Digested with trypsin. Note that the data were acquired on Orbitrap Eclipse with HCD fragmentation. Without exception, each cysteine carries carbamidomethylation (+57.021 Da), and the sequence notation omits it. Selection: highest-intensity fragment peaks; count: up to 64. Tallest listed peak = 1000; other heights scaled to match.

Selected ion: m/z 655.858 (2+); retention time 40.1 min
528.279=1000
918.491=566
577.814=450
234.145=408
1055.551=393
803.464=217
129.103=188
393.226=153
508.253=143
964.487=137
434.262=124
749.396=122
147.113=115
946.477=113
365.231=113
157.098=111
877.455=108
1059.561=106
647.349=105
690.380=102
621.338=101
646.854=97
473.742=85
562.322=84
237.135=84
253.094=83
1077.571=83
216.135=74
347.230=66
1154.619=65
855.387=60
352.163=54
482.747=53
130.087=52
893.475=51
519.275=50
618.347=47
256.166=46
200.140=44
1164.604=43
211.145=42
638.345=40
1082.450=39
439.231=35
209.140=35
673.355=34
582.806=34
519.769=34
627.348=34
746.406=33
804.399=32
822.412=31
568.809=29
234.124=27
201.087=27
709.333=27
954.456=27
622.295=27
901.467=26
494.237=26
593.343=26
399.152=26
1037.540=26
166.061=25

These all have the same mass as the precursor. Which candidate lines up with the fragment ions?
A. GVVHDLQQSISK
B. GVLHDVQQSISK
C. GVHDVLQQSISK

GVVHDLQQSISK, option A.

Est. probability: 0.99
Identified fragments:
* 129.103 = a2
* 130.087 = y1-NH3
* 147.113 = y1
* 157.098 = b2
* 209.140 = int. VH-CO
* 216.135 = y2-H2O
* 234.145 = y2
* 237.135 = int. VH
* 253.094 = int. HD
* 256.166 = b3
* 347.230 = y3
* 352.163 = int. VHD
* 365.231 = a4
* 393.226 = b4
* 434.262 = y4
* 439.231 = b8(2+)
* 473.742 = b9-H2O(2+)
* 482.747 = b9(2+)
* 494.237 = int. HDLQ
* 508.253 = b5
* 519.275 = y9-H2O(2+)
* 519.769 = y9-NH3(2+)
* 528.279 = y9(2+)
* 562.322 = y5
* 568.809 = y10-H2O(2+)
* 577.814 = y10(2+)
* 582.806 = b11(2+)
* 593.343 = a6
* 618.347 = y11-H2O(2+)
* 621.338 = b6
* 627.348 = y11(2+)
* 646.854 = precursor-H2O(2+)
* 647.349 = precursor-NH3(2+)
* 673.355 = y6-NH3
* 690.380 = y6
* 749.396 = b7
* 803.464 = y7
* 877.455 = b8
* 901.467 = y8-NH3
* 918.491 = y8
* 946.477 = b9-H2O
* 964.487 = b9
* 1037.540 = y9-H2O
* 1055.551 = y9
* 1059.561 = b10-H2O
* 1077.571 = b10
* 1154.619 = y10
* 1164.604 = b11